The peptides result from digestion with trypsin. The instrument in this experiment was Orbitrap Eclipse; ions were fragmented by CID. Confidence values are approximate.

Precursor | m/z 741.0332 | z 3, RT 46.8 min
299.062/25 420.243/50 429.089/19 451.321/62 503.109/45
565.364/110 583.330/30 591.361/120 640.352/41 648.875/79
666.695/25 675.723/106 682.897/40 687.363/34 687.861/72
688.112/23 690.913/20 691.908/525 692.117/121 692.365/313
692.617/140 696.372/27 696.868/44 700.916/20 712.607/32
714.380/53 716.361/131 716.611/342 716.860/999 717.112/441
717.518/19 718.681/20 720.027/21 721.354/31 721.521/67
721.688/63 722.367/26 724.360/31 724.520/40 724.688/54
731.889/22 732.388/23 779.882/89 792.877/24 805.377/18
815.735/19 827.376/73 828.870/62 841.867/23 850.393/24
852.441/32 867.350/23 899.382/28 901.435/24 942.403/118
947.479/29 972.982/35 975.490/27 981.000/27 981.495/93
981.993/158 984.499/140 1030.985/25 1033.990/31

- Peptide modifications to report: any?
  Yes. To be listed: a TMTpro tag on the N-terminus, a TMTpro tag on K6, phosphorylation on S7 and a TMTpro tag on K10.

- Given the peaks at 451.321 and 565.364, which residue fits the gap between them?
  Gap: 114.043 | Match: asparagine (N) | Residue mass: 114.043

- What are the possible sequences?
  1. [+304.2071]-DEYDDK[+304.2071]S[+79.9663]DNK[+304.2071] (confidence 99%)

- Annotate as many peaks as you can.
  {"420.24": "b1", "451.32": "y1", "565.36": "y2", "591.36": "y5-H3PO4++", "640.35": "y5++", "648.88": "y6-H3PO4++", "687.86": "b6++", "722.37": "b7-H3PO4++", "779.88": "b8-H3PO4++", "827.38": "b4", "828.87": "b8++", "852.44": "y9-H3PO4++", "901.44": "y9++", "942.40": "b5"}

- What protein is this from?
  WD repeat-containing protein, putative (PF3D7_1004200, Q8IJZ5), residues 71 to 80.